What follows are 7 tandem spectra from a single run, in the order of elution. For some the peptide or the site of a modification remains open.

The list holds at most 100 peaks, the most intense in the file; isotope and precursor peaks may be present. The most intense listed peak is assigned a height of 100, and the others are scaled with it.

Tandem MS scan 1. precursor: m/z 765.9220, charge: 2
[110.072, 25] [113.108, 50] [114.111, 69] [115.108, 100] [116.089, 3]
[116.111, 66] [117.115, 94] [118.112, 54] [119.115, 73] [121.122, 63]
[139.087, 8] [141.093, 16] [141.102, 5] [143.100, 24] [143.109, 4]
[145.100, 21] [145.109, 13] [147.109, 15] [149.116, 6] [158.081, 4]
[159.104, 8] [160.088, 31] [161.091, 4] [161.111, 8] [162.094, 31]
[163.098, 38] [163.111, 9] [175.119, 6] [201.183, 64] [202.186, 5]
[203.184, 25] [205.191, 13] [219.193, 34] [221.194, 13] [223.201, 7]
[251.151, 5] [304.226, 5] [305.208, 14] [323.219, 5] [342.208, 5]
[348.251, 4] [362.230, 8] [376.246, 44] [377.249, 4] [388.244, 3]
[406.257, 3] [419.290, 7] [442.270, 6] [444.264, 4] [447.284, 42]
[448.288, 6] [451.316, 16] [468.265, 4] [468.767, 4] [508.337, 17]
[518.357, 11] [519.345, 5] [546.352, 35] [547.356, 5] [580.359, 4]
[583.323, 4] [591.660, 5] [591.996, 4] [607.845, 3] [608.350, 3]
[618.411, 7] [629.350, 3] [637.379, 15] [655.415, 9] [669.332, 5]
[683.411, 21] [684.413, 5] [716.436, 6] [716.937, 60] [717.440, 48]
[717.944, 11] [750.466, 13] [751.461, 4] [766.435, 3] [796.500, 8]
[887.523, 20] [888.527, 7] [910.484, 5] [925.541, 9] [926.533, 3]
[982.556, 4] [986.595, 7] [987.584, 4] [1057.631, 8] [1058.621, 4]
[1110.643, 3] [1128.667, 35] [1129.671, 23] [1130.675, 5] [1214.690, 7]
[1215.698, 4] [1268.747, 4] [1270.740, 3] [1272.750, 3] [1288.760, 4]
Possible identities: not identified

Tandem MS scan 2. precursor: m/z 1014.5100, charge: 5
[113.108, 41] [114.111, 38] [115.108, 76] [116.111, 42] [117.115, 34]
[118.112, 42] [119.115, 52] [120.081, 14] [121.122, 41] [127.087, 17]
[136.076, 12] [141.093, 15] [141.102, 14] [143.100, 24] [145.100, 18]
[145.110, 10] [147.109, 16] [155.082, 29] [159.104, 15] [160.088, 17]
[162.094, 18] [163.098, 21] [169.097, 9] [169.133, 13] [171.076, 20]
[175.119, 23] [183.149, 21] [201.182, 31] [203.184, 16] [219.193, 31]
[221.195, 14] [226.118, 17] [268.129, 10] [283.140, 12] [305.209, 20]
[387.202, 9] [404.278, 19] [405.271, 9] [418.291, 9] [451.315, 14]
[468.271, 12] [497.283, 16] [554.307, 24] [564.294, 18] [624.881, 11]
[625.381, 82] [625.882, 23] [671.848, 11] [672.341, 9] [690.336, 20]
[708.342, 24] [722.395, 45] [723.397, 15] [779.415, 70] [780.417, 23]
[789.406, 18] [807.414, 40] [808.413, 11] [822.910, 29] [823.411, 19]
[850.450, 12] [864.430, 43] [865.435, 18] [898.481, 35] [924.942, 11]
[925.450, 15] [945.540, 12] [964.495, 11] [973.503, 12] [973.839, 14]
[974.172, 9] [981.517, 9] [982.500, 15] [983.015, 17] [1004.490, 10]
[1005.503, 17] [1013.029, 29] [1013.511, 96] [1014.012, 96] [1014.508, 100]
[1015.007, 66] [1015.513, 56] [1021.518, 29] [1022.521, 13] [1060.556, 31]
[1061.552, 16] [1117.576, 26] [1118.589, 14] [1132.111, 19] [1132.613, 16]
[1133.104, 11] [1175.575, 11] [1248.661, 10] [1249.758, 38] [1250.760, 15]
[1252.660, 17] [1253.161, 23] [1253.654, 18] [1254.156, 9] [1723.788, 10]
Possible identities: no peptide assigned

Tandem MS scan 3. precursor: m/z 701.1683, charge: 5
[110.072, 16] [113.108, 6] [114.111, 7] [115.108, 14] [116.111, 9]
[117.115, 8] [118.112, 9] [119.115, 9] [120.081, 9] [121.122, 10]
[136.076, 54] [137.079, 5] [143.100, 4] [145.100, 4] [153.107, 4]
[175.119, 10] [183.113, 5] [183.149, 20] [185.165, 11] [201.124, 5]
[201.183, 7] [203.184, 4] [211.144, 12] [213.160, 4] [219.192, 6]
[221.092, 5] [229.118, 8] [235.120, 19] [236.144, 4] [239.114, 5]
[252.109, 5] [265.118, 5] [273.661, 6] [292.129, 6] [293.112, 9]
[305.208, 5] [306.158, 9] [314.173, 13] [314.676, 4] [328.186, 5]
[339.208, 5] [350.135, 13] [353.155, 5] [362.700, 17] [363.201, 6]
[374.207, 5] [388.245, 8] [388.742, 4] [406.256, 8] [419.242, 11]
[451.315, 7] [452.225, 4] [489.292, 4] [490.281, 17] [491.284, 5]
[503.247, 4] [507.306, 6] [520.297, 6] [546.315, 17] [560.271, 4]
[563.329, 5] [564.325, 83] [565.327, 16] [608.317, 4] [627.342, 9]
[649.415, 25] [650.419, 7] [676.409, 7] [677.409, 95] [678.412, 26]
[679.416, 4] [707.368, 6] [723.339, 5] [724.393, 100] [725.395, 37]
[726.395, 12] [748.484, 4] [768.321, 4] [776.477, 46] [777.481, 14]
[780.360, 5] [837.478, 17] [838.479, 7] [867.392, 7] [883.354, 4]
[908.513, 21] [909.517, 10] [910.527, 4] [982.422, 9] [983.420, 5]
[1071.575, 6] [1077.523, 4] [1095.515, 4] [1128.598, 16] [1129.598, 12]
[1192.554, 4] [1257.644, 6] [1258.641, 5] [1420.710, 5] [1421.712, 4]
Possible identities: no reliable match

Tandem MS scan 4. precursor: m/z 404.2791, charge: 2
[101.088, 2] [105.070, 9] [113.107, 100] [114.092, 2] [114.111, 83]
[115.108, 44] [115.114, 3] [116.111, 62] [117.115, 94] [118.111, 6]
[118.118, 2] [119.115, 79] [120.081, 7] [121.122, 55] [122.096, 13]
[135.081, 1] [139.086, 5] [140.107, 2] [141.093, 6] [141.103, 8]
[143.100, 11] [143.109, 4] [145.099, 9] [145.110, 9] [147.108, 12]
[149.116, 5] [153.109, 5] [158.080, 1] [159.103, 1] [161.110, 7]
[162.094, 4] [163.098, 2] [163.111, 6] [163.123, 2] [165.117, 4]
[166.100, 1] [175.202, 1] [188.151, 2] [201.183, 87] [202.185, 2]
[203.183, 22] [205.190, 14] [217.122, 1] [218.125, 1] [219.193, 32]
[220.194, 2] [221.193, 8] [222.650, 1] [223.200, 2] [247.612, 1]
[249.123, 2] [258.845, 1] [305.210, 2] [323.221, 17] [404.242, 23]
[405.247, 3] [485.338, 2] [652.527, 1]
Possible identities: no reliable match

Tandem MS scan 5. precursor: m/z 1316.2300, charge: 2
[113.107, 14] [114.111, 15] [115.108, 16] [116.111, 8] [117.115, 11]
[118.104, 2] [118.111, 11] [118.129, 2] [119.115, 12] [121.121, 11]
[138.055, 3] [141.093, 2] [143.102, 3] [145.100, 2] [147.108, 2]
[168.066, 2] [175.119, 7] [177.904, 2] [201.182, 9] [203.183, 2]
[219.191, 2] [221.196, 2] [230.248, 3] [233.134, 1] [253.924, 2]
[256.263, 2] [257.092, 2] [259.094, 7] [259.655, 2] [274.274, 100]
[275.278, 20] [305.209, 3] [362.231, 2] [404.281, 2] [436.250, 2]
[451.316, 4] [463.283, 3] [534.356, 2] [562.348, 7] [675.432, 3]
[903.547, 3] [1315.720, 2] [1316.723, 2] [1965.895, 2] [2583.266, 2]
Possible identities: no reliable match

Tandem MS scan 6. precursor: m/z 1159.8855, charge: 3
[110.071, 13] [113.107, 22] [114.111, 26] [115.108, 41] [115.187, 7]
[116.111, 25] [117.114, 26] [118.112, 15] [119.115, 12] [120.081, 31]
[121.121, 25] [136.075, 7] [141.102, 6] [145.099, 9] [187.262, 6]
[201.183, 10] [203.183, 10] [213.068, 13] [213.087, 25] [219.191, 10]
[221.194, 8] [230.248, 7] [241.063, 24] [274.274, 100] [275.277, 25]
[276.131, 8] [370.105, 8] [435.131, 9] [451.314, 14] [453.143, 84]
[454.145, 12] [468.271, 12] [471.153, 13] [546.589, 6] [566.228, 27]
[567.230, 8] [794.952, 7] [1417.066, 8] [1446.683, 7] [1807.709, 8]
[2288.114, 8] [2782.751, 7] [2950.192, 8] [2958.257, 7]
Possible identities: unknown

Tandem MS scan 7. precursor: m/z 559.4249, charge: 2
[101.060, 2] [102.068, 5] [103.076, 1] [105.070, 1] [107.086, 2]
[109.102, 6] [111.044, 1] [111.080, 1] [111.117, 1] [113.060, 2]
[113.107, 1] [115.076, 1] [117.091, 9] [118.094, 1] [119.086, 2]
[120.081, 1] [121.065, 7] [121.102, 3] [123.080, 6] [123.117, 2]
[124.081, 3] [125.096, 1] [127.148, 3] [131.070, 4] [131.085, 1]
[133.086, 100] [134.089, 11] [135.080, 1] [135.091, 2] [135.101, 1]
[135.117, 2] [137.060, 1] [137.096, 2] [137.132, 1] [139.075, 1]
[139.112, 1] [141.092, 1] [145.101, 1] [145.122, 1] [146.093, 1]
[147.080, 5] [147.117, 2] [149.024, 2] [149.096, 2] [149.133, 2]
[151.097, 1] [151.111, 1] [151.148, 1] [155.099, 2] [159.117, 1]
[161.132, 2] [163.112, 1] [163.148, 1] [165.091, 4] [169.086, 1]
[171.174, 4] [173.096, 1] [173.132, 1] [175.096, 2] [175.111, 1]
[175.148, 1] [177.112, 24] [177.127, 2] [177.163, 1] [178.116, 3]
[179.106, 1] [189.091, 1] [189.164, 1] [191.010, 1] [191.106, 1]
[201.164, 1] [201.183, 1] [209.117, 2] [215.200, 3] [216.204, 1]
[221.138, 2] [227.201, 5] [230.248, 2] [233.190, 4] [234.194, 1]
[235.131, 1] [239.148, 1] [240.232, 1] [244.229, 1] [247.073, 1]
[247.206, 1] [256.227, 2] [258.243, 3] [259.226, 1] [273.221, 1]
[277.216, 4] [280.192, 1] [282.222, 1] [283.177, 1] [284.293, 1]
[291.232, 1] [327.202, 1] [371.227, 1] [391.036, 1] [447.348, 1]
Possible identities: unidentified

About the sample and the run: This sample is of Homo sapiens origin. Tissue ground in liquid nitrogen, extracted in SDS/DTT/Tris buffer at 95 °C with sonication, tryptic digestion, iTRAQ labelling, LC-MS/MS on a Q Exactive. Conditions of this sample: material: uterosacral ligament connective tissue. Digestion of the proteins employed trypsin. Data acquired on Q Exactive.